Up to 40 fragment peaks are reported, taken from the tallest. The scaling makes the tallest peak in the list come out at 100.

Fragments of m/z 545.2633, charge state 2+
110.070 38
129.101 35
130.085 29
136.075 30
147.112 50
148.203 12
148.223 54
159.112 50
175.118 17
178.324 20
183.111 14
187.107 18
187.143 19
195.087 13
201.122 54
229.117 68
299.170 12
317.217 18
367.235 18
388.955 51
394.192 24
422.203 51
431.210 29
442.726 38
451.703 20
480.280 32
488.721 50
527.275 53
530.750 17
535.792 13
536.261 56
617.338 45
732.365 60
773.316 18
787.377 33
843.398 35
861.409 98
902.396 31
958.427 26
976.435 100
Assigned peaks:
m/z 147.11: y1 +K
m/z 317.22: y3 +GL
m/z 480.28: y4 +Y
m/z 617.34: y5 +H
m/z 732.37: y6 +D
m/z 861.41: y7 +E
m/z 431.21: y7²⁺
m/z 976.44: y8 +D
m/z 488.72: y8²⁺
m/z 229.12: b2 +LD
m/z 773.32: b6
m/z 129.10: y1-H2O
m/z 130.09: y1-NH3
m/z 843.40: y7-H2O
m/z 422.20: y7-H2O²⁺
m/z 958.43: y8-H2O
m/z 201.12: a2
m/z 536.26: prec-H2O²⁺
m/z 110.07: immonium H
m/z 136.08: immonium Y
Top hit: LDEDHYGLK (near certain, 99%)
Mods: none; Chemical formula: C48H72N12O17; Calculated monoisotopic mass: 1088.5138 Da; Mass error: -1.6 ppm; Precursor neutral mass: 1088.512 Da; Termini: one end was not made by the enzyme; Order not fixed by the main ion series: G7-L8

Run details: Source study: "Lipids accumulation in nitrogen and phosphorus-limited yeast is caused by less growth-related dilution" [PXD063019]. Organisms in this study: Yarrowia lipolytica and Rhodotorula toruloides. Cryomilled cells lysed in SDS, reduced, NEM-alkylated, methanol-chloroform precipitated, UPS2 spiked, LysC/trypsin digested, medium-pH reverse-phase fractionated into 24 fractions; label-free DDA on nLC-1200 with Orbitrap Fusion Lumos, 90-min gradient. Sample conditions: strain: IFO0880; material: cells; method: label-free data-dependent acquisition, Orbitrap Fusion Lumos. Digested with trypsin. The fragments were produced by HCD.